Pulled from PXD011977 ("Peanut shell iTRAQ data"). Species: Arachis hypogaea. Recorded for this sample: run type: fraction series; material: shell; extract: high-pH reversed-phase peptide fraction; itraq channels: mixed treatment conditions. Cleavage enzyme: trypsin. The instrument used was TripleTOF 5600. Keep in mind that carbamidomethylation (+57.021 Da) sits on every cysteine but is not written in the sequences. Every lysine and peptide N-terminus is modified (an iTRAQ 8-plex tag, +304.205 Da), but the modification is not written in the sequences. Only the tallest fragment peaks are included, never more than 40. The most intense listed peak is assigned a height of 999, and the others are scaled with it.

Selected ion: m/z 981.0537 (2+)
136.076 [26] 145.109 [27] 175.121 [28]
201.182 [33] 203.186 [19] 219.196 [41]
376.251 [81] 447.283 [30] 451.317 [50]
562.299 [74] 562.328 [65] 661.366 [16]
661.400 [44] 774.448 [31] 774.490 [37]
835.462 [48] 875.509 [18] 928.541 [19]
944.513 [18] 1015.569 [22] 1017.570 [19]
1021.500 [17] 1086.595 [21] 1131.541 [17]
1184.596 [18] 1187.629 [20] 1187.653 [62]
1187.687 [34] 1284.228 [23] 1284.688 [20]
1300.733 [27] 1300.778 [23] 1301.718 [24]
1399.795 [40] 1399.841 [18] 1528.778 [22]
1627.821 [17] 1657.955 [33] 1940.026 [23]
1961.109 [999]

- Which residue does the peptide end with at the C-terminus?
  R, arginine.

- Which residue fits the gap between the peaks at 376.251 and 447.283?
  It works out to 71.032, which fits alanine (A) (residue mass 71.037).

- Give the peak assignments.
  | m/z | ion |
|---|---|
| 175.12 | y1 |
| 376.25 | b1 |
| 447.28 | b2 |
| 875.51 | b6 |
| 928.54 | b7-H2O |
| 944.51 | y9 |
| 1015.57 | y10 |
| 1017.57 | b8 |
| 1086.60 | y11 |
| 1187.63 | y12 |
| 1300.73 | y13 |
| 1399.80 | y14 |
| 1961.11 | precursor |

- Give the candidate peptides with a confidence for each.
  AADVITAANTAAEVALR
Estimated probability: 0.99

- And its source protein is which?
  ERBB-3 BINDING PROTEIN 1 (Ahy_B04g071034, A0A444ZJQ9), residues 137 to 153 (shared; other genes: 1).

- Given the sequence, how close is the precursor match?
  From the calculated m/z, 981.0521, an error of +1.7 ppm follows.